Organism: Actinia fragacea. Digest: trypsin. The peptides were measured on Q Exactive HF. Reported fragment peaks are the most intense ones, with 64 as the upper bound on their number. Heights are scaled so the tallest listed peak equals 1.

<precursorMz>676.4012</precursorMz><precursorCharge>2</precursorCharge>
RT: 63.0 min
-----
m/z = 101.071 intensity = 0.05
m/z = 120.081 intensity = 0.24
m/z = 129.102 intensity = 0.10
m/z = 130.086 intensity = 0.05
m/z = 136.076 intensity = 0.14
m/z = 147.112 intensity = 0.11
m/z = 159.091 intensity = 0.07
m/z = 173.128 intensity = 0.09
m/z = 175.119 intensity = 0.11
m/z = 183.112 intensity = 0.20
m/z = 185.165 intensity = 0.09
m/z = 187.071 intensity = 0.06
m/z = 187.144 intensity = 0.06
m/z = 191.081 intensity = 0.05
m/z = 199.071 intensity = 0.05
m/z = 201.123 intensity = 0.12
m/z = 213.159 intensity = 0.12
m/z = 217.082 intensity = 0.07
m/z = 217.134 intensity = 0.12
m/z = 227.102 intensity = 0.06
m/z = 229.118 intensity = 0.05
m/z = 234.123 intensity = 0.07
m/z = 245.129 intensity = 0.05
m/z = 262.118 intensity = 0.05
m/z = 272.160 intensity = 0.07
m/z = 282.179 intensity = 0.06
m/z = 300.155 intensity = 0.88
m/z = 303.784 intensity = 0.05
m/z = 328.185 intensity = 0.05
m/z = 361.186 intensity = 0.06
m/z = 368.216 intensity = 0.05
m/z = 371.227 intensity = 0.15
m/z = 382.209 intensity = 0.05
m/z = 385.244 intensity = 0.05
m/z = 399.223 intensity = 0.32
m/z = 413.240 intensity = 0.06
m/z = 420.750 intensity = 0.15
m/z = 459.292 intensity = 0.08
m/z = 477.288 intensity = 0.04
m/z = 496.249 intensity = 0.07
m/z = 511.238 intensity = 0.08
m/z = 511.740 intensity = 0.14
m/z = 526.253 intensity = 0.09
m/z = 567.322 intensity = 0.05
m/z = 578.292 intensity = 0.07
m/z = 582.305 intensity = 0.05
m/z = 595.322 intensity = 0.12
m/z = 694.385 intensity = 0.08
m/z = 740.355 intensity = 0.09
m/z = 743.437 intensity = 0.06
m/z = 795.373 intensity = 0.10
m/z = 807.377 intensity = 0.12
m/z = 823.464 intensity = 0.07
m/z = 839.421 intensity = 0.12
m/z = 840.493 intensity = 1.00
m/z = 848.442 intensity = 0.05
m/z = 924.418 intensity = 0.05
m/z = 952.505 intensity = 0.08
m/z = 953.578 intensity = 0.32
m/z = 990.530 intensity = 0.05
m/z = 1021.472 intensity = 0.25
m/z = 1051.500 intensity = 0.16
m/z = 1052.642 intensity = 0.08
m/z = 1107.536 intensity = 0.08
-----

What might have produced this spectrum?
ADLVLPNGLNVVK, probability 0.99

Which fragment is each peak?
mz,ion
129.102,y1-H2O
130.086,y1-NH3
147.112,y1
185.165,int(LV-CO)
187.071,b2
201.123,int(DL-CO)
213.159,int(LV)
229.118,int(DL)
272.160,a3
300.155,b3
328.185,int(DLV)
371.227,a4
382.209,int(LPNG)
399.223,b4
420.750,y8^2
459.292,y4
477.288,y9^2
496.249,int(PNGLN)
595.322,int(PNGLNV)
743.437,y7
823.464,y8-NH3
840.493,y8
953.578,y9
990.530,b10-NH3
1052.642,y10